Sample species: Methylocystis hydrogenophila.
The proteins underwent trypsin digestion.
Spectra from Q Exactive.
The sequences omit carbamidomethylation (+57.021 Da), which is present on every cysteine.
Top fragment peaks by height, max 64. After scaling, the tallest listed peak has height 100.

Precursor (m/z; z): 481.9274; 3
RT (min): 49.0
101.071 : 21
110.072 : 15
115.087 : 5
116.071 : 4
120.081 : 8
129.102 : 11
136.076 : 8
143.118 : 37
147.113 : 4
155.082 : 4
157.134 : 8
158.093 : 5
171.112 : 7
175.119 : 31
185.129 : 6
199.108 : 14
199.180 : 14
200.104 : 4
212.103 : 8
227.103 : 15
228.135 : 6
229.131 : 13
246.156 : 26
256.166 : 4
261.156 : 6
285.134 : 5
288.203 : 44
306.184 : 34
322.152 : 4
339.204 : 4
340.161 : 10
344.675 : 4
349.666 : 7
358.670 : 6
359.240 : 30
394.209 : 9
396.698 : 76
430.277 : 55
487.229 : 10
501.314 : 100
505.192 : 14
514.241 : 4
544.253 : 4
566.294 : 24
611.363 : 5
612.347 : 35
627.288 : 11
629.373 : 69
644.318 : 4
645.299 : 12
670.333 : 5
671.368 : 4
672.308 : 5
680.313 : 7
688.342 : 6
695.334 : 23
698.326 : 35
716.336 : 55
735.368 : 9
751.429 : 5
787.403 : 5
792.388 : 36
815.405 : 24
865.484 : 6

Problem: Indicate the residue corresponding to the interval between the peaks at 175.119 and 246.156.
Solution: A gap of 71.037 fits alanine (A), residue mass 71.037.

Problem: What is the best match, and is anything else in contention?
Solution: TTHFGTAVQAAIAR
Est. probability: 99%

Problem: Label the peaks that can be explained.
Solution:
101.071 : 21 [imm Q]
110.072 : 15 [imm H]
115.087 : 5 [unknown]
116.071 : 4 [unknown]
120.081 : 8 [imm F]
129.102 : 11 [unknown]
136.076 : 8 [unknown]
143.118 : 37 [int(AV-CO)]
147.113 : 4 [unknown]
155.082 : 4 [unknown]
157.134 : 8 [int(AI-CO)]
158.093 : 5 [y1-NH3]
171.112 : 7 [int(AV)]
175.119 : 31 [y1]
185.129 : 6 [int(AI)]
199.108 : 14 [unknown]
199.180 : 14 [unknown]
200.104 : 4 [int(QA)]
212.103 : 8 [unknown]
227.103 : 15 [unknown]
228.135 : 6 [int(VQ)]
229.131 : 13 [y2-NH3]
246.156 : 26 [y2]
256.166 : 4 [int(AAI)]
261.156 : 6 [unknown]
285.134 : 5 [int(HF)]
288.203 : 44 [unknown]
306.184 : 34 [unknown]
322.152 : 4 [b3-H2O]
339.204 : 4 [unknown]
340.161 : 10 [b3]
344.675 : 4 [unknown]
349.666 : 7 [b7-H2O²⁺]
358.670 : 6 [b7²⁺]
359.240 : 30 [y3]
394.209 : 9 [unknown]
396.698 : 76 [unknown]
430.277 : 55 [y4]
487.229 : 10 [b4]
501.314 : 100 [y5]
505.192 : 14 [unknown]
514.241 : 4 [unknown]
544.253 : 4 [b5]
566.294 : 24 [unknown]
611.363 : 5 [unknown]
612.347 : 35 [y6-NH3]
627.288 : 11 [b6-H2O]
629.373 : 69 [y6]
644.318 : 4 [unknown]
645.299 : 12 [b6]
670.333 : 5 [unknown]
671.368 : 4 [unknown]
672.308 : 5 [unknown]
680.313 : 7 [unknown]
688.342 : 6 [a7]
695.334 : 23 [unknown]
698.326 : 35 [b7-H2O]
716.336 : 55 [b7]
735.368 : 9 [unknown]
751.429 : 5 [unknown]
787.403 : 5 [unknown]
792.388 : 36 [unknown]
815.405 : 24 [b8]
865.484 : 6 [unknown]

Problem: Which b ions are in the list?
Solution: b3, b4, b5, b6, b7 and b8.

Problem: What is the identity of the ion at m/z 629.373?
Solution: The peak at m/z 629.373 belongs to y6, i.e. the last 6 residues (QAAIAR), charge 1+.